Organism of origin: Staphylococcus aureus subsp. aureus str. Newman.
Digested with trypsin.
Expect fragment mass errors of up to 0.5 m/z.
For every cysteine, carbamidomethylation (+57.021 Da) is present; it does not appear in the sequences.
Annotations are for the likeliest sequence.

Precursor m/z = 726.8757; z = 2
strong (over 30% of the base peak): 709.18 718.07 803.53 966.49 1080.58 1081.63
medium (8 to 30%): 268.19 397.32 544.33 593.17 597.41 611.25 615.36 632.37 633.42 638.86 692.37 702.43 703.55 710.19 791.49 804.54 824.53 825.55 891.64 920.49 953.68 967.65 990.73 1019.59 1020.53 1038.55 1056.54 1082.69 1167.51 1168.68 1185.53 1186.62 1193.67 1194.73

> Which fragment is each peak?
- y2, 268.19
- y3, 397.32
- y4, 544.33
- y10^2 or y5-H2O, 597.41
- y5, 615.36
- b6-H2O, 632.37
- y6, 702.43
- y6 13C, 703.55
- p-H2O^2, 718.07
- y7, 803.53
- y7 13C, 804.54
- y8, 966.49
- y8 13C, 967.65
- b10-H2O, 1038.55
- b10, 1056.54
- y9, 1080.58
- y9 13C, 1081.63
- b11-H2O, 1167.51
- b11-H2O 13C, 1168.68
- b11, 1185.53
- b11 13C, 1186.62
- y10, 1193.67
- y10 13C, 1194.73

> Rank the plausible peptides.
TGTINYTSAFEK[Label:13C(6)15N(2)]I
Estimated confidence: 0.99
Alternative assignments: -

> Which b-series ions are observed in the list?
b10 and b11.

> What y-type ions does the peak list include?
y2, y3, y4, y5, y6, y7, y8, y9 and y10.